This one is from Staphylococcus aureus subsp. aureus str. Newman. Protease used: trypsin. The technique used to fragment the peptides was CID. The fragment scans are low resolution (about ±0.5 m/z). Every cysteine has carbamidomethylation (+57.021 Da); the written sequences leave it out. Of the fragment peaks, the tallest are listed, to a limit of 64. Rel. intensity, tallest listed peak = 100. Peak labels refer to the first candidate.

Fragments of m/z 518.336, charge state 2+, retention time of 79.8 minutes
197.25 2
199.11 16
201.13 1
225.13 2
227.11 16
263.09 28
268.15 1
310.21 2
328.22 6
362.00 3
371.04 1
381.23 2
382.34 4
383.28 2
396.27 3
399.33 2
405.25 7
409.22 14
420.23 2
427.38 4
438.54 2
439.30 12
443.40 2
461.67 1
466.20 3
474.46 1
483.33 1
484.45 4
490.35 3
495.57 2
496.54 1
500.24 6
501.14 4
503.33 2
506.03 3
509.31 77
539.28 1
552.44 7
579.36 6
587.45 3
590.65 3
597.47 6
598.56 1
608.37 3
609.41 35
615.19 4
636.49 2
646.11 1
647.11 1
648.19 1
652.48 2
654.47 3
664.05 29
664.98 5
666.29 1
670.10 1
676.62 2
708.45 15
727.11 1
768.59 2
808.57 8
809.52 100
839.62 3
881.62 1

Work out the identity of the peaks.
382.34: y3, 439.30: y4, 552.44: y5, 609.41: y6, 708.45: y7, 809.52: y8, 405.25: y8^2+, 227.11: b2, 328.22: b3, 427.38: b4, 484.45: b5, 597.47: b6, 654.47: b7, 768.59: b8, 310.21: b3-H2O, 409.22: b4-H2O, 579.36: b6-H2O, 636.49: b7-H2O, 199.11: a2, 509.31: parent-H2O^2+, 598.56: b6 M+1

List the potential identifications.
LITVGLGNLK(+8)
Posterior probability: 0.99

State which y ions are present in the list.
y3, y4, y5, y6, y7 and y8.